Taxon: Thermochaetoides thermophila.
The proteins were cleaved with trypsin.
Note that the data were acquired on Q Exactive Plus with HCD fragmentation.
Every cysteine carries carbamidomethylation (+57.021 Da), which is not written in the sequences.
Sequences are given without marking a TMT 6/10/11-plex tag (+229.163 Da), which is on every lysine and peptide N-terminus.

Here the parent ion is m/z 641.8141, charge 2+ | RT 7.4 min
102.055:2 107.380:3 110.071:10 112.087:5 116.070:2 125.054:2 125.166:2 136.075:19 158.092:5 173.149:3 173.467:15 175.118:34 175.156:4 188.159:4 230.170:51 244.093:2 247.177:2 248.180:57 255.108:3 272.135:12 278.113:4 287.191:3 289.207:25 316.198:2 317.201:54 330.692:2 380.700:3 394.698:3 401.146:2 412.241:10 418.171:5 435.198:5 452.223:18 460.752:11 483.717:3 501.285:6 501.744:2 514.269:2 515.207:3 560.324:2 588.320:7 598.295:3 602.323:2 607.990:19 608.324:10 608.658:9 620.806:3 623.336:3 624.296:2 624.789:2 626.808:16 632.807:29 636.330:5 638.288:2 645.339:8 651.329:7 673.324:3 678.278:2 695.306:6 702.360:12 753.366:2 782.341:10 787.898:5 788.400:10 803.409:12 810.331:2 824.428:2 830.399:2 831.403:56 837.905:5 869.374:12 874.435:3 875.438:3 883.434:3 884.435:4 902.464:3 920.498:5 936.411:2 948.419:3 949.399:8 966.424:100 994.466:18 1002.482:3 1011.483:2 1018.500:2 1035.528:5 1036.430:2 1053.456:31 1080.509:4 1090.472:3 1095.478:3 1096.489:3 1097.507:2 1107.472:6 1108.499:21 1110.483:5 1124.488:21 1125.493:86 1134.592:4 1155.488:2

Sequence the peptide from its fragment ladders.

Neutral mass 1281.614 Da (precursor m/z 641.8141, 2+).

y series, read from the C-terminus, starting from water plus a proton (19.018):
y1 175.118: +156.100 = R
y3 452.223: +277.105 = a gap that may be N + Y (this step gives no order)
y ion 638.288: +186.065 = a gap that may be W, or A + D, or E + G (this step gives no order)
y ion 695.306: +57.018 = G
y ion 782.341: +87.035 = S
y ion 869.374: +87.033 = S
y ion 966.424: +97.050 = P
What remains between the final y ion and the whole peptide (MH+)? 316.20 = S with the terminal +229.16

Starting from a proton (1.007), the b series reads from the N-terminus:
b1 317.201: +316.194 = S with the terminal +229.16
b3 501.285: +184.084 = a gap that may be P + S (this step gives no order)
b4 588.320: +87.035 = S
b5 645.339: +57.019 = G
b6 702.360: +57.021 = G
b7 831.403: +129.043 = E
b8 994.466: +163.063 = Y
b9 1108.499: +114.033 = N
How far from the last b ion to MH+ minus water? 156.11 = R

The spectrum matches SPSSGGEYNR, whose calculated mass is 1281.615 Da.

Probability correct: 99%
Annotated peaks: 102.06 (immonium E) | 112.09 (immonium R-NH3) | 136.08 (immonium Y) | 158.09 (y1-NH3) | 175.12 (y1) | 230.17 (intact tag) | 244.09 (int(GGE)) | 272.14 (y2-NH3) | 278.11 (int(YN)) | 289.21 (a1) | 317.20 (b1) | 452.22 (y3) | 483.72 (y9++) | 501.29 (b3) | 515.21 (int(PSSGGE)) | 560.32 (a4) | 588.32 (b4) | 632.81 (prec-H2O++) | 638.29 (y5) | 645.34 (b5) | 678.28 (y6-NH3) | 695.31 (y6) | 702.36 (b6) | 782.34 (y7) | 803.41 (a7) | 831.40 (b7) | 869.37 (y8) | 948.42 (y9-H2O) | 949.40 (y9-NH3) | 966.42 (y9) | 994.47 (b8) | 1080.51 (a9) | 1108.50 (b9)